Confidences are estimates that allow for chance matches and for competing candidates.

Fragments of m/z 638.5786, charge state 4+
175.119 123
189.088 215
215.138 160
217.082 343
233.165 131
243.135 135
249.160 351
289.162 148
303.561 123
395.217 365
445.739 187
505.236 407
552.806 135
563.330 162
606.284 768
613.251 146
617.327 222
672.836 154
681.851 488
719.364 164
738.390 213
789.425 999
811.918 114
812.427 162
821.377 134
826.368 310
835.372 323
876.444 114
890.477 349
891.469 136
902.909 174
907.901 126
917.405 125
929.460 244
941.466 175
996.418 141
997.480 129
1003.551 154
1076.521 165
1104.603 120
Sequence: TDVNKIEEFLEETLTPEKYPR
Estimated probability: 99%
Other contenders: -
Modifications: none | Calculated mass: 2550.2853 Da | Mass error: -0.0 ppm | Bond coverage: 12 of 20 | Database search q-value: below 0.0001 | Neutral mass: 2550.285 Da | Stretches of unproven order: T1-D2, V3-E7, P16-E17, K18-P20
Matched peaks: 175.119 y1, 189.088 a2, 215.138 TL internal, 217.082 b2, 243.135 IE internal, 395.217 y6(2+), 445.739 y7(2+), 552.806 y9(2+), 563.330 y4, 617.327 y10(2+), 672.836 y11-H2O(2+), 681.851 y11(2+), 738.390 y12(2+), 789.425 y6, 811.918 y13(2+), 812.427 y13(2+) iso1, 876.444 y14(2+), 890.477 y7, 929.460 b8, 1003.551 y8, 1076.521 b9, 1104.603 y9

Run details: The sample derives from Bos taurus. Conditions of this sample: strain: German Holstein; material: kidney cortex and medulla; medium: total mixed ration, 15% crude protein. Digestion was done with trypsin. Mass spectrometer: Q Exactive HF.